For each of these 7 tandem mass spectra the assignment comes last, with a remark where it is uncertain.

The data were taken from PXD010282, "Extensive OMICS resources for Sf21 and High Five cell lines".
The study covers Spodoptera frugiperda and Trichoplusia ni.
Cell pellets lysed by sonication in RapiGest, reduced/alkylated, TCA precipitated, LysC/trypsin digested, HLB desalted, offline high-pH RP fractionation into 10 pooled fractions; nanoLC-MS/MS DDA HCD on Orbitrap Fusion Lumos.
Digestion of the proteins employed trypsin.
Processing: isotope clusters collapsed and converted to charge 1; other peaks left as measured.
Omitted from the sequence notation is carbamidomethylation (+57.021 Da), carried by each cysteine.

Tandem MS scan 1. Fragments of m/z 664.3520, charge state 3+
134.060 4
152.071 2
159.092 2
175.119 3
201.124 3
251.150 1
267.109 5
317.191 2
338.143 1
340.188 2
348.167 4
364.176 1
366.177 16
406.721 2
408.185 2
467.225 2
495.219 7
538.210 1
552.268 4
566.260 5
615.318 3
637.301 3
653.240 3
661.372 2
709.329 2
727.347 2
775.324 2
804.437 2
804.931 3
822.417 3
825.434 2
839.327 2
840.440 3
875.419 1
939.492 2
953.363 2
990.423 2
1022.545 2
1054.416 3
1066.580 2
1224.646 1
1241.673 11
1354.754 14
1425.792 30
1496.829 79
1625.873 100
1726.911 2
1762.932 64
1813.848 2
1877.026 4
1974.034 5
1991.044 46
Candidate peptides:
* DLHEAALSALQARPNTQR, 0.90
Mass error: -0.1 ppm
Share of listed intensity explained: 86%
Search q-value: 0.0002
Labelled peaks: y(1) at 175.119, a(2) at 201.124, LH internal at 251.150, HE internal at 267.109, b(3)-H2O at 348.167, b(3) at 366.177, a(4) at 467.225, b(4) at 495.219, b(5) at 566.260, y(5) at 615.318, b(6) at 637.301, y(15)-H2O²⁺ at 804.437, y(15)-NH3²⁺ at 804.931, y(7)-NH3 at 825.434, y(9)-NH3 at 1066.580, y(11)-NH3 at 1224.646, y(11) at 1241.673, y(12) at 1354.754, y(13) at 1425.792, y(14) at 1496.829, y(15) at 1625.873, y(16) at 1762.932, precursor at 1991.044

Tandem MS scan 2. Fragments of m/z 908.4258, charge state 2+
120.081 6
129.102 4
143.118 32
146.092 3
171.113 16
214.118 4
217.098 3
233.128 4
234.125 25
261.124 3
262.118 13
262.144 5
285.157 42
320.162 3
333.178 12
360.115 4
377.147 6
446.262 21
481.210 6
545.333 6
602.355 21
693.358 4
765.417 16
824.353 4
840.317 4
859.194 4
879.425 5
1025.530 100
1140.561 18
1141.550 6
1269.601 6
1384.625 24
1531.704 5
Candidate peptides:
* AVNFDEDPYYGVLADK, 0.99
Mass error: +0.4 ppm
Share of listed intensity explained: 92%
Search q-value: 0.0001
Labelled peaks: F immonium at 120.081, y(1)-H2O at 129.102, a(2) at 143.118, b(2) at 171.113, VN internal at 214.118, PY-CO internal at 233.128, NF-CO internal at 234.125, PY internal at 261.124, NF internal at 262.118, y(2) at 262.144, b(3) at 285.157, YGV internal at 320.162, y(3) at 333.178, NFD internal at 377.147, y(4) at 446.262, PYYG internal at 481.210, y(5) at 545.333, y(6) at 602.355, PYYGVL internal at 693.358, y(7) at 765.417, y(9) at 1025.530, y(10) at 1140.561, y(11) at 1269.601, y(12) at 1384.625, y(13) at 1531.704

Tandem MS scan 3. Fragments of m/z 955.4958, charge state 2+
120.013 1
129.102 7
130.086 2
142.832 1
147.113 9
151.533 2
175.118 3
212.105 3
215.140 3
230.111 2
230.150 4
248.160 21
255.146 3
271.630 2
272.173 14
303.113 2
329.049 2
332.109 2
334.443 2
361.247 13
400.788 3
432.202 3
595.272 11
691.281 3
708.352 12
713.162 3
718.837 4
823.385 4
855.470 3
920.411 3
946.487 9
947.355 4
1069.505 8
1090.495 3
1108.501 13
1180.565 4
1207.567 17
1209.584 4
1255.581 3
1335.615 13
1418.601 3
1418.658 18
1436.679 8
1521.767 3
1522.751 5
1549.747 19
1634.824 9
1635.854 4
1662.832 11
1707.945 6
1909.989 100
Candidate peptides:
* SDEFGRDLSTVQTLLTK, 0.99
Mass error: -1.2 ppm
Share of listed intensity explained: 72%
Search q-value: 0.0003
Labelled peaks: y(1)-H2O at 129.102, y(1)-NH3 at 130.086, y(1) at 147.113, TL internal at 215.140, y(2)-H2O at 230.150, y(2) at 248.160, b(3) at 332.109, y(3) at 361.247, b(11)-H2O²⁺ at 595.272, b(13)²⁺ at 718.837, b(8) at 920.411, precursor-H2O²⁺ at 946.487, b(10)-H2O at 1090.495, b(10) at 1108.501, b(11) at 1207.567, b(12) at 1335.615, b(13)-H2O at 1418.658, b(13) at 1436.679, b(14) at 1549.747, b(15) at 1662.832, y(15) at 1707.945, precursor at 1909.989

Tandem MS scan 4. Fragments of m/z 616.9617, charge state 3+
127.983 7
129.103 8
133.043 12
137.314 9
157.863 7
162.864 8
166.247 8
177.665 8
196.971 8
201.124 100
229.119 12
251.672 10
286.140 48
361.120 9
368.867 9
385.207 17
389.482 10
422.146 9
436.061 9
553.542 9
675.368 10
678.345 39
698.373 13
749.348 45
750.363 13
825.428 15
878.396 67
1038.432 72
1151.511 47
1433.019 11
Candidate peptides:
* DLGVVDVLCEACEELK, 0.90
Mass error: -0.7 ppm
Share of listed intensity explained: 69%
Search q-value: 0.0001
Labelled peaks: y(1)-H2O at 129.103, C(cam) immonium at 133.043, a(2) at 201.124, b(2) at 229.119, b(3) at 286.140, CEA internal at 361.120, b(4) at 385.207, b(7) at 698.373, y(6) at 749.348, y(7) at 878.396, y(8) at 1038.432, y(9) at 1151.511

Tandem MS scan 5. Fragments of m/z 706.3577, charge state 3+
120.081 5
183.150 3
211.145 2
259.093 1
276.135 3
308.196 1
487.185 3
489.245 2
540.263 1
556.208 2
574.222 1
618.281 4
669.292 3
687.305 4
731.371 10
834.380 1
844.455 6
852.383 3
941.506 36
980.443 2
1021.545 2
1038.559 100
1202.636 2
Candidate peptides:
* EEVM[Oxidation]SLFQVPPLLEENAR, 0.99
Mass error: +0.1 ppm
Share of listed intensity explained: 95%
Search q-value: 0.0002
Labelled peaks: F immonium at 120.081, PL-CO internal at 183.150, PL internal at 211.145, b(2) at 259.093, FQ internal at 276.135, PPL internal at 308.196, b(4)-H2O at 487.185, y(4) at 489.245, b(5)-H2O at 574.222, y(5) at 618.281, b(6)-H2O at 687.305, y(6) at 731.371, b(7)-H2O at 834.380, y(7) at 844.455, b(7) at 852.383, y(8) at 941.506, b(8) at 980.443, y(9) at 1038.559

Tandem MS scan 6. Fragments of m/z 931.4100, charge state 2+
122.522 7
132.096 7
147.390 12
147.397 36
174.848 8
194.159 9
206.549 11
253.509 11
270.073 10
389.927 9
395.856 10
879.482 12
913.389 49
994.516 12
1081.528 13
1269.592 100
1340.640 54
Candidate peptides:
* SSEM[Oxidation]AAGMSDFEIMLAR, 0.90
Mass error: -0.1 ppm
Share of listed intensity explained: 52%
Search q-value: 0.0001
Labelled peaks: y(7) at 879.482, y(8) at 994.516, y(9) at 1081.528, y(11) at 1269.592, y(12) at 1340.640

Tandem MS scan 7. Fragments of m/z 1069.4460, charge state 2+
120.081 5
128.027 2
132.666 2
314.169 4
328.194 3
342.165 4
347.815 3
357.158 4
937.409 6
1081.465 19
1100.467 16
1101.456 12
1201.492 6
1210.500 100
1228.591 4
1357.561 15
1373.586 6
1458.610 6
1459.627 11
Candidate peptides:
* [Acetyl]-MEFYSEEKDYIM[Oxidation]HDSR, 0.55
* something else, 0.45
Labelled peaks: F immonium at 120.081, y(7) at 937.409, b(9) at 1201.492, b(11)-H2O at 1459.627